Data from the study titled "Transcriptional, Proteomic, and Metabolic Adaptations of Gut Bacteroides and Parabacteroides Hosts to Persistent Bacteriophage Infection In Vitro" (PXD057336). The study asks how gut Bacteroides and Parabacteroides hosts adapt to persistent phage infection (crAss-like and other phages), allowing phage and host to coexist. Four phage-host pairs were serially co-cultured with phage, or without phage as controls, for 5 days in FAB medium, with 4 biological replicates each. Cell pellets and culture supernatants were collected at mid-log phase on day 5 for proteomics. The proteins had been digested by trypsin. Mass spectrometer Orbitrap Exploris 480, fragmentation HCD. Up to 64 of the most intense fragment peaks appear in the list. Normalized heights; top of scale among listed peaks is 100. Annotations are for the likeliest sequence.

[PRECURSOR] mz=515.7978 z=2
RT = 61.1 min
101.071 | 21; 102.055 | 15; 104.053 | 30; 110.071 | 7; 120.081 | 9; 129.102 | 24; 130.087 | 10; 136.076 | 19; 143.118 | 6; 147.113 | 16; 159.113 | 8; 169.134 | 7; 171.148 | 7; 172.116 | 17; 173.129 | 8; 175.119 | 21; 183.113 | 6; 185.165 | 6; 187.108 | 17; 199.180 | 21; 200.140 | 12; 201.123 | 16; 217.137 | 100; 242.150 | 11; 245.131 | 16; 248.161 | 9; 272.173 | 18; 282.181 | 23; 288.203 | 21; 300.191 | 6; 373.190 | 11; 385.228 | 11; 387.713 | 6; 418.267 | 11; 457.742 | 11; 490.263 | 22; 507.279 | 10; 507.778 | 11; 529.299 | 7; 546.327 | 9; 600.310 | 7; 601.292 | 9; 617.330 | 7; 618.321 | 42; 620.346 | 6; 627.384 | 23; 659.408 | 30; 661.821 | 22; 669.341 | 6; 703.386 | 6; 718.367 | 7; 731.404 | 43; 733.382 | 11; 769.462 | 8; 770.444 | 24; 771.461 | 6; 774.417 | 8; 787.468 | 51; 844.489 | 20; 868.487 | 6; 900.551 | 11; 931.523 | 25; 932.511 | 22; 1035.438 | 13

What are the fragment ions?
101.071 Q immonium | 159.113 a(2) | 175.119 y(1) | 187.108 b(2) | 282.181 b(3)-H2O | 300.191 b(3) | 490.263 y(4) | 600.310 y(5)-H2O | 601.292 y(5)-NH3 | 618.321 y(5) | 731.404 y(6) | 844.489 y(7) | 931.523 y(8)

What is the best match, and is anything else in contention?
- VSIIQSIDR	99%

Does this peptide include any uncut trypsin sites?
Count: 0.

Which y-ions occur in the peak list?
y1, y4, y5, y6, y7 and y8.

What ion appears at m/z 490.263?
m/z 490.263 = y(4); the last 4 residues (SIDR), charge 1+.

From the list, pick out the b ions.
b2 and b3.